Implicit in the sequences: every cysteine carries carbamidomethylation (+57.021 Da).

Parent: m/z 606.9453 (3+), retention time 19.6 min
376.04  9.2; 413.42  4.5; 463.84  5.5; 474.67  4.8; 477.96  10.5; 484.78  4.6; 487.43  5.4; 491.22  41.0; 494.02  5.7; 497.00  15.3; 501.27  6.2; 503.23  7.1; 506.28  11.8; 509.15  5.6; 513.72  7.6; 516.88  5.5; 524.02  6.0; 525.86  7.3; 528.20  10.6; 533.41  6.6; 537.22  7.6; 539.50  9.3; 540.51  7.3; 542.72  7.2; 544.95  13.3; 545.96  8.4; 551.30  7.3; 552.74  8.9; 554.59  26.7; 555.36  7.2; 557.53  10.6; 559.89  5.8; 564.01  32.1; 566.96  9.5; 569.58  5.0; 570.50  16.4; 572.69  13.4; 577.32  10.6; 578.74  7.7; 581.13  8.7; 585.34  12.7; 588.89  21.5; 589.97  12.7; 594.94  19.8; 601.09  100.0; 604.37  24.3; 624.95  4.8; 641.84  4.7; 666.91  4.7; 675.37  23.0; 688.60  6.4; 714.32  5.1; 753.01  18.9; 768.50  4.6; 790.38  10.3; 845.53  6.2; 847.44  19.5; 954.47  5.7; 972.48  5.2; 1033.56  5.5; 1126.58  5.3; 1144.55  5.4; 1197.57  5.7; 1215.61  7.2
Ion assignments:
477.96,b9-H2O++
491.22,y4
506.28,b10-H2O++
544.95,y15+++
564.01,y16+++ or b11-H2O++
572.69,b11++ or y11-H2O++
601.09,precursor-H2O+++
604.37,y5
675.37,y6
753.01,y14++
790.38,y7
845.53,y16++
847.44,y8
954.47,b9-H2O
972.48,b9
1033.56,y10
1144.55,b11
1197.57,b12-H2O
1215.61,b12
Candidate: EGKERGEGEGDAIDNSR
Estimated probability: 0.99
Not ruled out: none
Elemental formula: C70H115N25O32
Intensity explained: 48%
Bond coverage: 9 of 16
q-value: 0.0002
Measured neutral mass: 1817.814 Da
Residues whose order the peaks leave open: E4-E7, G8-E9, D14-R17

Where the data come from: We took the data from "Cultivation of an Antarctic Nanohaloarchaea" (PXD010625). Conditions of this sample: run type: fraction series; organism: Candidatus Nanohaloarchaeum antarcticus with Halorubrum lacusprofundi (enrichment co-culture); material: cells (whole cell protein extract); extract: SDS-PAGE gel slice, in-gel trypsin digest; fraction: gel slice 95-175 kDa. Peptides were produced with trypsin as the protease. Spectrometer: Orbitrap Fusion Lumos. Fragment masses are of low resolution, good to about 0.5 m/z.